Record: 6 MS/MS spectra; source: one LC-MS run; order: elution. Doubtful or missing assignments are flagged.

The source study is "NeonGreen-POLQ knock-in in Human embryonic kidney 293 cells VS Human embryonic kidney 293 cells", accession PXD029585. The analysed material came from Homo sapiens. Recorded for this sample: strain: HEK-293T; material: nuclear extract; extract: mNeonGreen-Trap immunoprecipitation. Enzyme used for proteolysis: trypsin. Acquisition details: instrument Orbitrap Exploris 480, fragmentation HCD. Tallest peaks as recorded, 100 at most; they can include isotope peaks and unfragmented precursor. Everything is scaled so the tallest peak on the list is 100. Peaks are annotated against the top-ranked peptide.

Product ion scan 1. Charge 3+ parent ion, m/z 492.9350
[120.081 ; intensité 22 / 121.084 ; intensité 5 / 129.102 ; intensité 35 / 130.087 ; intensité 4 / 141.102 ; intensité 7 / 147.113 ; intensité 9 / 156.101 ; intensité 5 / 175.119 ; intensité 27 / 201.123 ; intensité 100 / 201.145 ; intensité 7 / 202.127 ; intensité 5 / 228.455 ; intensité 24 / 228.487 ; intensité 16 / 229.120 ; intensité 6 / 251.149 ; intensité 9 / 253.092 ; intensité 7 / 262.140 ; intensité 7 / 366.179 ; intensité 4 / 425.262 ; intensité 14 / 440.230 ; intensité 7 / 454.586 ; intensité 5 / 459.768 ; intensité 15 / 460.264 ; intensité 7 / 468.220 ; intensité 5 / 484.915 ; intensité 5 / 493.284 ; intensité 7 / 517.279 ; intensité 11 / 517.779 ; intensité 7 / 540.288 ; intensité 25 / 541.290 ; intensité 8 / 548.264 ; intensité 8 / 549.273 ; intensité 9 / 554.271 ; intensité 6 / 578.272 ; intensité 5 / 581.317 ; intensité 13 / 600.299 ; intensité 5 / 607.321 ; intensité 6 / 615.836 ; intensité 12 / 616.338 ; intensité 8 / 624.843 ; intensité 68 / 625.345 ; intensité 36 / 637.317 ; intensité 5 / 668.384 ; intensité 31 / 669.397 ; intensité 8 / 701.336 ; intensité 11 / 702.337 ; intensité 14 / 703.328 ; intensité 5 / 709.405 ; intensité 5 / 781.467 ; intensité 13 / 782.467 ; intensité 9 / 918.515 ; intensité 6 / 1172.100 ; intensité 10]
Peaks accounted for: 175.119 y1, 201.123 a2, 202.127 a2+i, 229.120 b2, 251.149 internal HL, 253.092 internal DH, 366.179 internal DHL, 425.262 y3, 459.768 y7²⁺, 468.220 internal SKDH, 517.279 y8²⁺, 517.779 y8²⁺+i, 540.288 y4, 541.290 y4+i, 615.836 y10-H2O²⁺, 616.338 y10-H2O²⁺+i, 624.843 y10²⁺, 625.345 y10²⁺+i, 668.384 y5, 781.467 y6, 782.467 y6+i
Top hit: DISKDHLKDIHR, probability 99%
Molecular formula: C63H105N21O20 | Source protein: Transmembrane and coiled-coil domain protein 3 (TMCC3, Q9ULS5)

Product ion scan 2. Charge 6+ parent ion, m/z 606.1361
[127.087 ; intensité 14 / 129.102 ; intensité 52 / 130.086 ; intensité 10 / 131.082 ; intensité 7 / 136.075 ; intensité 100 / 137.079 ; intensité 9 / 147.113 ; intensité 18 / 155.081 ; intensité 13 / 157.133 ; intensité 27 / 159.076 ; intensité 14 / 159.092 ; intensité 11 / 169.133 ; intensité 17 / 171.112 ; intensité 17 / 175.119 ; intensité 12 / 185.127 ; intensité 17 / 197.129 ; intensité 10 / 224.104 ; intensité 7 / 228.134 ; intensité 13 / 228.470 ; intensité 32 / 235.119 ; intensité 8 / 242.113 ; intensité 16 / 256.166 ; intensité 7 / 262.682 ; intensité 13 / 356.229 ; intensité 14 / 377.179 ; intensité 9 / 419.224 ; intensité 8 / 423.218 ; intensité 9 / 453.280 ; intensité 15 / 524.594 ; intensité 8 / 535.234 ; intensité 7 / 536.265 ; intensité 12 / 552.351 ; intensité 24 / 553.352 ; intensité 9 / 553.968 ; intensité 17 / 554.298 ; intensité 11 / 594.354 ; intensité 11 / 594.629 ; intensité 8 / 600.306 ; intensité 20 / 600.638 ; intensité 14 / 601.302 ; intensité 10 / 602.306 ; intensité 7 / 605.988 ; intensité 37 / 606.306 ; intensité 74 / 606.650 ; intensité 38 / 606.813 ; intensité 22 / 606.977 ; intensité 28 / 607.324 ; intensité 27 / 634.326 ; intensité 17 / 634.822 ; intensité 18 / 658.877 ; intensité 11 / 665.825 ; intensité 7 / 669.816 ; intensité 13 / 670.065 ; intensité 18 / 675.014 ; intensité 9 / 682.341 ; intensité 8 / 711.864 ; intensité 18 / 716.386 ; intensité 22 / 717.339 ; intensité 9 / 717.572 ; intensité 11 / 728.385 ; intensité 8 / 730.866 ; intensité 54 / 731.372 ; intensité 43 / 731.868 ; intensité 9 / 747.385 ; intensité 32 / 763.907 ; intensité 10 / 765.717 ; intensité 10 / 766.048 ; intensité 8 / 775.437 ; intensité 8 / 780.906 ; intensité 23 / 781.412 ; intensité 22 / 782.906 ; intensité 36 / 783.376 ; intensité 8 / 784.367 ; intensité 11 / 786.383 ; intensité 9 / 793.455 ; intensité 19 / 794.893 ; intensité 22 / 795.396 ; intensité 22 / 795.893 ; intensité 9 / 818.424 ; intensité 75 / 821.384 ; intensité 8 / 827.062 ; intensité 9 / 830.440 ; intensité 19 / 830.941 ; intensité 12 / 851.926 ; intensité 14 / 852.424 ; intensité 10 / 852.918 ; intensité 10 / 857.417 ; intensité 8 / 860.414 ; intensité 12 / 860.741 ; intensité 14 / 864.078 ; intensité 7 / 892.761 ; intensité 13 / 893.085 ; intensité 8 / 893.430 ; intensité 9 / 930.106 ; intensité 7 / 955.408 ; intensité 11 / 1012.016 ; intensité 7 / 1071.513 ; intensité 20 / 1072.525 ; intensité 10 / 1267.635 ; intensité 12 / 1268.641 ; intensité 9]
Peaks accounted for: 129.102 y1-H2O, 130.086 y1-NH3, 136.075 immonium Y, 137.079 immonium Y+i, 147.113 y1, 224.104 internal PGS-H2O, 242.113 internal PGS, 356.229 b3, 419.224 y4, 423.218 y12³⁺, 453.280 b4, 536.265 y10²⁺, 552.351 b5, 553.352 b5+i, 601.302 internal PVPGSY, 602.306 internal PVPGSY+i, 634.326 y12²⁺, 634.822 y12²⁺+i, 675.014 y19³⁺, 775.437 b8-H2O, 786.383 y15-NH3²⁺, 793.455 b8, 794.893 y15²⁺, 795.396 y15²⁺+i, 795.893 y15²⁺+2i, 860.414 y24³⁺, 860.741 y24³⁺+i, 892.761 y25³⁺, 1012.016 y19²⁺, 1071.513 y10, 1072.525 y10+i, 1267.635 y12, 1268.641 y12+i
Top hit: KLNPVPGSYPTQSCHPHLSPSHPVSQTQHASGQK, probability 90%
Molecular formula: C157H243N49O49S | Source protein: Rhomboid domain-containing protein 2 (RHBDD2, Q6NTF9)

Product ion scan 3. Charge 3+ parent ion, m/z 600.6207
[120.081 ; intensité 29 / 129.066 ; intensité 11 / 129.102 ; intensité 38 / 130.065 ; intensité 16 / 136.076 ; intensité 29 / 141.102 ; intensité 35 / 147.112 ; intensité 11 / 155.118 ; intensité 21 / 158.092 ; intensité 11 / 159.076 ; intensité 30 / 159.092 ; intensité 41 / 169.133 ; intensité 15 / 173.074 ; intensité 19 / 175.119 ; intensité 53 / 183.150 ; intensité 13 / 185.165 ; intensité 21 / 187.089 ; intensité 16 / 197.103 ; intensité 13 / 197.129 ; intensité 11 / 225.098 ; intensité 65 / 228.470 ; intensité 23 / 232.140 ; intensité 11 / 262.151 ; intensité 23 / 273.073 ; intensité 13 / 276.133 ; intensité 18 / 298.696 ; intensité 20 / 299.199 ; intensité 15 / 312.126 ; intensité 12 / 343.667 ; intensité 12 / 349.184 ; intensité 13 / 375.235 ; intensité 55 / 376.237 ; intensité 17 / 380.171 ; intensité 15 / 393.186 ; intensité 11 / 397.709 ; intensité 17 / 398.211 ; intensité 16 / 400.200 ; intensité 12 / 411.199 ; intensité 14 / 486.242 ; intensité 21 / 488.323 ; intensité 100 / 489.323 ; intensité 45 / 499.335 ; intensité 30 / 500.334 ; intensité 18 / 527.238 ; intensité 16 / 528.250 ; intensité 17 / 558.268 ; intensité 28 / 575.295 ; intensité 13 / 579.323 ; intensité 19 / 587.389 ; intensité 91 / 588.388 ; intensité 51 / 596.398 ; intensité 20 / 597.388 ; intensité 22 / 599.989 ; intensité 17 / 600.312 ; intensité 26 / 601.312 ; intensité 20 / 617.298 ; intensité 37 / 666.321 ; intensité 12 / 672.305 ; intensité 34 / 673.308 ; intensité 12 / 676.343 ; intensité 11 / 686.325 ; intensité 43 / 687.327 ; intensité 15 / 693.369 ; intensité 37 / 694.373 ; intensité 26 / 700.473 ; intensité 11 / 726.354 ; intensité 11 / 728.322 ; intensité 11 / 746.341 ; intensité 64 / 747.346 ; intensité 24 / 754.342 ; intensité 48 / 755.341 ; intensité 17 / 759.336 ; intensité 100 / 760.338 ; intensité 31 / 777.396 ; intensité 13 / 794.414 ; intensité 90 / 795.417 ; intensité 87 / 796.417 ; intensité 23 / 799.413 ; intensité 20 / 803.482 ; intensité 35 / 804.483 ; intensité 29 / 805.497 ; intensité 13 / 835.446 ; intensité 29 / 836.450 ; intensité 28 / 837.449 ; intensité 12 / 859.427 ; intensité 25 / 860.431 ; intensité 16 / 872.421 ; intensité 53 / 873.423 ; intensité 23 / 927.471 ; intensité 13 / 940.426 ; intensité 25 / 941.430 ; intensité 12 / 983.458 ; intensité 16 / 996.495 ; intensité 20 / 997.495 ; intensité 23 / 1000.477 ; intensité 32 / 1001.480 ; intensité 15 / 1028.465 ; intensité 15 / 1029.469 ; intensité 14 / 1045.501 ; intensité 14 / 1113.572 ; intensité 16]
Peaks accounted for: 129.066 b2, 158.092 y1-NH3, 159.092 immonium W, 175.119 y1, 232.140 y2, 528.250 b5, 617.298 y5, 726.354 a7, 728.322 y6-H2O, 746.341 y6, 747.346 y6+i, 754.342 b7, 755.341 b7+i, 859.427 y7, 860.431 y7+i, 940.426 b8, 941.430 b8+i, 1028.465 y8-NH3, 1029.469 y8-NH3+i, 1045.501 y8
Top hit: AGDRQPEWLEEQQGR isolated at M+1, probability 90%
Molecular formula: C75H115N25O27

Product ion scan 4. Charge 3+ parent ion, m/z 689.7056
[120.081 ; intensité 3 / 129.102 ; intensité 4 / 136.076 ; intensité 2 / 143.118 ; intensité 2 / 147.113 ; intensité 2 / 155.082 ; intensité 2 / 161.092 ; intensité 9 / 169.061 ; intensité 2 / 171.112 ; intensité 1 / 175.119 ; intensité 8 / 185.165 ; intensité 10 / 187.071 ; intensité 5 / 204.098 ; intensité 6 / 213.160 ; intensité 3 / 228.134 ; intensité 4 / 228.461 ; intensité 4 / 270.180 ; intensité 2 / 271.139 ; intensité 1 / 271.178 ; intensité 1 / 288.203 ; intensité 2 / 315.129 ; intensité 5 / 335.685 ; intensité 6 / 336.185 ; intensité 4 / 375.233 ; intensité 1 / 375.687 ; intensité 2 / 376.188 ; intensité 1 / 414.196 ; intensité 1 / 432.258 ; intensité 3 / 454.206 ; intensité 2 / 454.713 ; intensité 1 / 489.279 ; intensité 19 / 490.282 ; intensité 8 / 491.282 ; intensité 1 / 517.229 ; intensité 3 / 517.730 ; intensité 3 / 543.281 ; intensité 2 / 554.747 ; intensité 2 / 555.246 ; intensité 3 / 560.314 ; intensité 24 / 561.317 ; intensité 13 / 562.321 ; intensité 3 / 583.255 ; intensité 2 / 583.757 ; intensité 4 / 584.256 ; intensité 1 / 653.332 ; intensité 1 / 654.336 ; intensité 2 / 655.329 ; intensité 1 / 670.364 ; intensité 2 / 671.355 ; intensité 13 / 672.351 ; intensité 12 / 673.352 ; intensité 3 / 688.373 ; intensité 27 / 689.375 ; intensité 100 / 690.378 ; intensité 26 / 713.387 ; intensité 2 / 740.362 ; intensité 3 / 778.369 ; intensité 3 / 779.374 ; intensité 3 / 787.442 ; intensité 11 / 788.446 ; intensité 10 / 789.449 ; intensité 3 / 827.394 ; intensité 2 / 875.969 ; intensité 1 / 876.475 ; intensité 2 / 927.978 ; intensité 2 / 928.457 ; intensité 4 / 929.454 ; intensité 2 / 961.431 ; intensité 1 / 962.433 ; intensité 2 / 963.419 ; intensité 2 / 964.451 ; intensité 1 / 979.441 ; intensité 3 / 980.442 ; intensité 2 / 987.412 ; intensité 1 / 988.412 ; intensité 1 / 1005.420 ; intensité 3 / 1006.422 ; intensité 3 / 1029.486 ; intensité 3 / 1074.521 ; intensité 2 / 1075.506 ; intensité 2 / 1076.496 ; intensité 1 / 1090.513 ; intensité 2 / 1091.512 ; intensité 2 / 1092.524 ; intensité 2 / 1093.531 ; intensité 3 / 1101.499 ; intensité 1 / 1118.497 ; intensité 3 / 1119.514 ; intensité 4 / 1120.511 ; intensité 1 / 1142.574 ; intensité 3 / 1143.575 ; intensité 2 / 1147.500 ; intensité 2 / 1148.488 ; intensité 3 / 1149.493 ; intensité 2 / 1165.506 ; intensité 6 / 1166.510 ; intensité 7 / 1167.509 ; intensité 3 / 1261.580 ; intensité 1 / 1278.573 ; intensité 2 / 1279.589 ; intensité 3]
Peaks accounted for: 120.081 immonium F, 129.102 y1-H2O, 147.113 y1, 185.165 a2, 213.160 b2, 270.180 b3, 414.196 y7²⁺, 740.362 y6, 827.394 y7, 927.978 y17²⁺, 1029.486 y9, 1142.574 y10, 1143.575 y10+i
Top hit: VIGLEGDKILTTSPSDFFK, probability 90%
Molecular formula: C95H151N21O30 | Source protein: Mitochondrial inner membrane protease subunit 1 (IMMP1L, Q96LU5)
Another precursor seems to contribute: QQGFDRNM[+15.9949]LGTLAGANSLR (3+, m/z 689.01): 175.119 y1, 288.203 y2, 375.233 y3, 489.279 y4, 560.314 y5, 688.373 y7

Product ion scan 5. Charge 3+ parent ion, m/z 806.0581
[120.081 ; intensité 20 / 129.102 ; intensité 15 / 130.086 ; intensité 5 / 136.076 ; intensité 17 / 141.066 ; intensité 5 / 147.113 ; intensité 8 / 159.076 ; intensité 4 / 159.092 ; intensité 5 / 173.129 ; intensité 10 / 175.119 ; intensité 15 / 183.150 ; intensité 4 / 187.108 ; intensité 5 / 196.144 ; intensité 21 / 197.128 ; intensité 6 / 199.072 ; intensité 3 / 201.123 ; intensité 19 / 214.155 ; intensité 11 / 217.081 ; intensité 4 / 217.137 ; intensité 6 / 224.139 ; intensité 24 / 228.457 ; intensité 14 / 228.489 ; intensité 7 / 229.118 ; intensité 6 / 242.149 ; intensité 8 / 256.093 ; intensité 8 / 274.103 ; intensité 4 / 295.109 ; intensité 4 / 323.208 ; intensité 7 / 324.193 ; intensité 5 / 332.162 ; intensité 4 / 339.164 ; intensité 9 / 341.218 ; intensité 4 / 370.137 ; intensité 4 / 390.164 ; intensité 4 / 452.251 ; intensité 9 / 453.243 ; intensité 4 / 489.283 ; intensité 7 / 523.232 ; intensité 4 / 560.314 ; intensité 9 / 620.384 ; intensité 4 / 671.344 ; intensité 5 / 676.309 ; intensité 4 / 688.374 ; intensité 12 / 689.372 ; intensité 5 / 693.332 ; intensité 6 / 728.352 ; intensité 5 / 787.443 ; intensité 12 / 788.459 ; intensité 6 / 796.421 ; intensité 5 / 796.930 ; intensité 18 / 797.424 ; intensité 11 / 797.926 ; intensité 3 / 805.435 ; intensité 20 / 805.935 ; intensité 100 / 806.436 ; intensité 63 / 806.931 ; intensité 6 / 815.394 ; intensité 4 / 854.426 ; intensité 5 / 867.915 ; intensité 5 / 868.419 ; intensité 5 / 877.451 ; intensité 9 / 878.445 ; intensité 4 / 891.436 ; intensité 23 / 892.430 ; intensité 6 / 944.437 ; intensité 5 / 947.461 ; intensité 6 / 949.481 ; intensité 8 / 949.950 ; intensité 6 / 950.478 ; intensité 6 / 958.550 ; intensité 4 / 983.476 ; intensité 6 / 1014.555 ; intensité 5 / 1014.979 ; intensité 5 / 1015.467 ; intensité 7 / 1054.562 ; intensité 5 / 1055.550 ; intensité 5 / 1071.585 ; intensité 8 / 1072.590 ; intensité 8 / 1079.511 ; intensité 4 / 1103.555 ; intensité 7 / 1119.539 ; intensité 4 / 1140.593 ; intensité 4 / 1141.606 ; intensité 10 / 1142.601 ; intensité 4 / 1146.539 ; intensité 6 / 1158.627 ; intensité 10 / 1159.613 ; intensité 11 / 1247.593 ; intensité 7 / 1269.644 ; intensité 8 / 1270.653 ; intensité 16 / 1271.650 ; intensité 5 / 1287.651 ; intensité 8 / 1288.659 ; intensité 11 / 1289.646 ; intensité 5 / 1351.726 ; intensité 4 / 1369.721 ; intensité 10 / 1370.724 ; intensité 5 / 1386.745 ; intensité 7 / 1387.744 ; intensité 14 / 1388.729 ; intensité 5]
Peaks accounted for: 120.081 immonium F, 136.076 immonium Y, 175.119 y1, 201.123 a2, 229.118 b2, 324.193 b3-H2O, 390.164 internal PYE, 523.232 y5, 676.309 y7-NH3, 693.332 y7, 877.451 b7, 891.436 y9, 947.461 b17²⁺, 1079.511 y11, 1119.539 b9-H2O
Top hit: DILKEMFPYEASTPTGISASCR, probability 90%
Molecular formula: C105H166N26O35S2 | Source protein: Lamina-associated polypeptide 2, isoforms beta/gamma (TMPO, P42167)

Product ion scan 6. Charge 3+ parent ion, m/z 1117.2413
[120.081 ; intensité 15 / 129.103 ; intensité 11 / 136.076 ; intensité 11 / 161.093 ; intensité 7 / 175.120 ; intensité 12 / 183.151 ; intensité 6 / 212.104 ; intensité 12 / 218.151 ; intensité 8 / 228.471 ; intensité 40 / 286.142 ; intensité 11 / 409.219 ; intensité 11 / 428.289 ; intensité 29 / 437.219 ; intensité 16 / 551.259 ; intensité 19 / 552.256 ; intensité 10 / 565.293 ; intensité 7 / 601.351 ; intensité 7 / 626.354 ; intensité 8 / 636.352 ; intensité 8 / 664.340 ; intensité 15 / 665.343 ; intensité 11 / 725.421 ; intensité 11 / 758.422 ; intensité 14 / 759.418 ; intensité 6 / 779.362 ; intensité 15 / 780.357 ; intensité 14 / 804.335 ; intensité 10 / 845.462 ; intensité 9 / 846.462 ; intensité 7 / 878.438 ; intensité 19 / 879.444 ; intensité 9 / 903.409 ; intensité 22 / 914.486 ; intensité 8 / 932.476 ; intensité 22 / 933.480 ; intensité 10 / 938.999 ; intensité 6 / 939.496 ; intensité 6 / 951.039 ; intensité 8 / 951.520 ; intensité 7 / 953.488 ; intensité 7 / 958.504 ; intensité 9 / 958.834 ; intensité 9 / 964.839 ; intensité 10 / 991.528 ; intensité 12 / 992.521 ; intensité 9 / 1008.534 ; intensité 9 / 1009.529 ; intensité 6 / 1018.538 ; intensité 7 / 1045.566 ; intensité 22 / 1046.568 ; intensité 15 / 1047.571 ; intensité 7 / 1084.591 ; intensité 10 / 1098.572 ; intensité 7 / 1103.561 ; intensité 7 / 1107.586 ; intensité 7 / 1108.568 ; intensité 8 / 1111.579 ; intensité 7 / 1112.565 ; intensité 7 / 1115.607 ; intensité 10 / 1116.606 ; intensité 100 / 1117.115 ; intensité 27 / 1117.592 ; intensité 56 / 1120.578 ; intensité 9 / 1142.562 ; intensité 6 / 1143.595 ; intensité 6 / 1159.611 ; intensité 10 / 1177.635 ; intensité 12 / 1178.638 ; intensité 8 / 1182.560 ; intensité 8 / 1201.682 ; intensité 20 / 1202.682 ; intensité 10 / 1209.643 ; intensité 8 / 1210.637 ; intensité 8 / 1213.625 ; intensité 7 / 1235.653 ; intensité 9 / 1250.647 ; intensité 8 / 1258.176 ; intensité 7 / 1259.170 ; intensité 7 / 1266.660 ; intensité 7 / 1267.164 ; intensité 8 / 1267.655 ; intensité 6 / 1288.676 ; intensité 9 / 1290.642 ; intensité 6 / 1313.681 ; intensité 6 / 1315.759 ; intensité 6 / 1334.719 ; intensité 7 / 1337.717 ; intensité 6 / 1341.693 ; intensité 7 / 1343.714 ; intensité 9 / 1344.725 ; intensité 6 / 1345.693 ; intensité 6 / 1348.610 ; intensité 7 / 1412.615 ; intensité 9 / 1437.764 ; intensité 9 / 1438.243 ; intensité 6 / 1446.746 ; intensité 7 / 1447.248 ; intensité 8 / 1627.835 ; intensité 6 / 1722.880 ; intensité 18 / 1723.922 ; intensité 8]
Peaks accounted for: 129.103 y1-H2O, 218.151 y2, 428.289 y4, 626.354 b6, 725.421 b7, 914.486 y8, 1084.591 y10, 1111.579 prec-NH3³⁺, 1213.625 y11, 1313.681 b13, 1341.693 y12, 1627.835 b17, 1722.880 y17
Top hit: IQDVGLVPMGGVM[+15.9949]SGAVPAAAAQEAVEEDIPIAK, probability 50%; IQDVGLVPM[+15.9949]GGVMSGAVPAAAAQEAVEEDIPIAK, probability 35%
The fragments leave the site open.
Source protein: Large ribosomal subunit protein bL12m (MRPL12, P52815)